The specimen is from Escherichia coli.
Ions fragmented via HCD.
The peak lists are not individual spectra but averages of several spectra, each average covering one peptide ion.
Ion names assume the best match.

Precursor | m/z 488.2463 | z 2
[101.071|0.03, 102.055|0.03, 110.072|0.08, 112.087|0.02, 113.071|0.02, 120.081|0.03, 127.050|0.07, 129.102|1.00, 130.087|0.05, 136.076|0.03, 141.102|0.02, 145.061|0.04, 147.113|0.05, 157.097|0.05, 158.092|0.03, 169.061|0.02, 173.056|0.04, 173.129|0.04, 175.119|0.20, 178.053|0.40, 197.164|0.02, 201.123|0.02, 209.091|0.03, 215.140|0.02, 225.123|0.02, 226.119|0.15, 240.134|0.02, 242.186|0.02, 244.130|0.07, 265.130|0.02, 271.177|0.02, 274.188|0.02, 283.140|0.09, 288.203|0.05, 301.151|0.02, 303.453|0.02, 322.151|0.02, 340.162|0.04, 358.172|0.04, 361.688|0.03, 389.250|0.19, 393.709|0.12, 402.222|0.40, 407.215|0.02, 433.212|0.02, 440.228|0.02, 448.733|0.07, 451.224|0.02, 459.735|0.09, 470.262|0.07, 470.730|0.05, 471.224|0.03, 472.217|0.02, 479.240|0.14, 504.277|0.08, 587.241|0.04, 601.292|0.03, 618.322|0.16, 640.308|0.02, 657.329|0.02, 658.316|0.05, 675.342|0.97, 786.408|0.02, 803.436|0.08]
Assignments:
mz,ion
112.087,R-17 immonium
145.061,a2
158.092,y1-17
173.056,b2
175.119,y1
215.140,int(TL)
244.130,y4-17^2
271.177,y2-17
283.140,b3-18
288.203,y2
301.151,b3
340.162,b4-18
358.172,b4
389.250,y3
393.709,y7-17^2
402.222,y7^2
451.224,y8-17^2
459.735,y8^2
472.217,b5
479.240,precursor-18^2
504.277,y4
587.241,b6
601.292,y5-17
618.322,y5
657.329,y6-18
658.316,y6-17
675.342,y6
786.408,y7-17
803.436,y7
ID: GDKGNDTLR (high)
PTMs: none; Calculated monoisotopic mass: 974.4781 Da; Intensity explained: 55%; Bond coverage: 8 of 8